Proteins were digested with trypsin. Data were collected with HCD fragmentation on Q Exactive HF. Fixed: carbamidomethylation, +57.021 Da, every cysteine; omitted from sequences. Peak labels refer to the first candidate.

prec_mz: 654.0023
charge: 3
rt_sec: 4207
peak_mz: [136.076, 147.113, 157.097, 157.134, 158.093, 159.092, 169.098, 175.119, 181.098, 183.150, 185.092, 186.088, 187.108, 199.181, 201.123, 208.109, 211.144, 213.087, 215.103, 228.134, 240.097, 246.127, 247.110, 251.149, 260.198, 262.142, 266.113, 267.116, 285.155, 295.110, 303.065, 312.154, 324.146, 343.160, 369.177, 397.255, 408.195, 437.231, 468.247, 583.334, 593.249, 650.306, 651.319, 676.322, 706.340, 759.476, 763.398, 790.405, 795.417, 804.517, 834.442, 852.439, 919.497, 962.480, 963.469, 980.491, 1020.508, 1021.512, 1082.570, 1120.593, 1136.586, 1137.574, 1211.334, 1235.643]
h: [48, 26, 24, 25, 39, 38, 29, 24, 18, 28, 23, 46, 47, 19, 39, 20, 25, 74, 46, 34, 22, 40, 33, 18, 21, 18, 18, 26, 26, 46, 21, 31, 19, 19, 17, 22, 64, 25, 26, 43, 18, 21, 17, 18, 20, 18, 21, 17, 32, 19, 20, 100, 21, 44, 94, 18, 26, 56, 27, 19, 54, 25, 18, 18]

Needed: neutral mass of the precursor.
1958.985 Da, i.e. (m/z − 1.00728) × 3.

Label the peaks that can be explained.
y1 147.113, Imm-W 159.092, a2 187.108, b2 215.103, y2 260.198, GVQ internal 285.155, PDV internal 312.154, DIN internal 343.160, PDVG internal 369.177, y3 397.255, WHL internal 437.231, PDVGV internal 468.247, y4 583.334, y6 795.417, y7 852.439, b10-H2O 962.480, b10-NH3 963.469, b10 980.491, y10 1136.586, y11 1235.643

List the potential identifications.
VDINAPDVGVQGPDWHLK (0.99)

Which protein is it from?
Neuroblast differentiation-associated protein AHNAK (AHNAK, Q09666), residues 2620 to 2637.

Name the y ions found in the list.
y1, y2, y3, y4, y6, y7, y10 and y11.